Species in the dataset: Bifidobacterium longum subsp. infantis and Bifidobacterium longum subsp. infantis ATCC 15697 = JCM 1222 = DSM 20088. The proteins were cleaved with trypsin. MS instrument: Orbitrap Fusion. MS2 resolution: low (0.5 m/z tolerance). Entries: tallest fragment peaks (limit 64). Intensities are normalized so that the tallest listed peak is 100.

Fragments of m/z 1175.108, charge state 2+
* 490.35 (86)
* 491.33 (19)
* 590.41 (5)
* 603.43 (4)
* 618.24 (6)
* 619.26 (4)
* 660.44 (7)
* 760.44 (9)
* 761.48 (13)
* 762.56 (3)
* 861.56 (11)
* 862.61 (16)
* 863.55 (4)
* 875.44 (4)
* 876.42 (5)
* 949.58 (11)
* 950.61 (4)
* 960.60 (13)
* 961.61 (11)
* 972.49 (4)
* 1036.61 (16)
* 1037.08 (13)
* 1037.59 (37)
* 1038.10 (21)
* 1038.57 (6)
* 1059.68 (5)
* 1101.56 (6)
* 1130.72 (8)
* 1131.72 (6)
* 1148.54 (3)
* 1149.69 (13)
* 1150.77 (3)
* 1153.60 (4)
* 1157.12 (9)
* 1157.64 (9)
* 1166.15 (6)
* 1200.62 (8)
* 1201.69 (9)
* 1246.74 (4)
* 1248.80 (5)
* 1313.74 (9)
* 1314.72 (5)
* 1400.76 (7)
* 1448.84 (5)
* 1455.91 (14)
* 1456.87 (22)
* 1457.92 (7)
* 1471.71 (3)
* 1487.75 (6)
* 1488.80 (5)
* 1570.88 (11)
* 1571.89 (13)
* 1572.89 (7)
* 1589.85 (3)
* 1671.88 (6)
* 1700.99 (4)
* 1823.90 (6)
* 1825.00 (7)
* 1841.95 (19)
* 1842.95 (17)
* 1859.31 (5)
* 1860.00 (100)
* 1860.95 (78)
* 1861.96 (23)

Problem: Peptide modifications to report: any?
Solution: No reportable modification.

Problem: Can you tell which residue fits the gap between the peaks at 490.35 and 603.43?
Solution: The match is leucine or isoleucine (L/I): gap 113.08, residue mass 113.08.

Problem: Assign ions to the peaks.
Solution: 490.35 is y4+; 603.43 is y5+; 660.44 is y6+; 761.48 is y7+; 862.61 is y8+; 949.58 is y9+; 1036.61 is y10+; 1149.69 is y11+; 1248.80 is y12+; 1448.84 is y14+; 972.49 is b9+; 1101.56 is b10+; 1200.62 is b11+; 1313.74 is b12+; 1400.76 is b13+; 1487.75 is b14+; 1860.00 is b18+; 1570.88 is b15-H2O+; 1671.88 is b16-H2O+; 1841.95 is b18-H2O+; 760.44 is a7+; 1166.15 is precursor-H2O++; 491.33 is y4+ 13C; 762.56 is y7+ 13C; 863.55 is y8+ 13C; 950.61 is y9+ 13C; 1150.77 is y11+ 13C; 1314.72 is b12+ 13C; 1488.80 is b14+ 13C; 1842.95 is b18-H2O+ 13C; 1860.95 is b18+ 13C

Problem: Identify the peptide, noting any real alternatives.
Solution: MVVDEDVIAEVISSTTGIPVFK, 90%

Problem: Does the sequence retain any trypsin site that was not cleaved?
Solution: Missed cleavages: none.